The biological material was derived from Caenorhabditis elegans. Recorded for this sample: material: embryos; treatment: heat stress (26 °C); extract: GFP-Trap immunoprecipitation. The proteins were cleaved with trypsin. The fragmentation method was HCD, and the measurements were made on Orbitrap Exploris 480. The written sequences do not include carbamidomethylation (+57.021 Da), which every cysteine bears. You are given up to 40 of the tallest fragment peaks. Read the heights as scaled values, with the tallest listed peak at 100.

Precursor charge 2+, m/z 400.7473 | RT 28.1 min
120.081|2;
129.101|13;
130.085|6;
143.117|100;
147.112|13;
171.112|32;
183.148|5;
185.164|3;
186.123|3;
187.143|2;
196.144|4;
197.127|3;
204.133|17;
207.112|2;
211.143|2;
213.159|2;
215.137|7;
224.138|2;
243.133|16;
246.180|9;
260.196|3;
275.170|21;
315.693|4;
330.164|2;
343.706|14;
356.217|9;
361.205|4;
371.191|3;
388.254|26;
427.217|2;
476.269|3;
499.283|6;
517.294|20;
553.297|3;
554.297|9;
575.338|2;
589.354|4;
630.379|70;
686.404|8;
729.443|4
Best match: AVLELAGK
Confidence in the match: confident
Other possibilities: none
Modifications: none
Precursor mass error: -0.4 ppm
Bonds covered: 7 of 7
Source protein: MTOR-associated protein MEAK7 (eak-7, Q21342)
Protein's organism: Caenorhabditis elegans
Measured neutral mass: 799.480 Da
Order not fixed by the main ion series: none
Peak labels:
  147.112 y1
  204.133 y2
  275.170 y3
  388.254 y4
  517.294 y5
  630.379 y6
  315.693 y6 2+
  729.443 y7
  171.112 b2
  129.101 y1-H2O
  130.085 y1-NH3
  186.123 y2-H2O
  499.283 y5-H2O
  143.117 a2
  185.164 VL-CO internal
  213.159 VL internal
  215.137 LE-CO internal
  243.133 LE internal
  356.217 LEL internal
  371.191 ELAG internal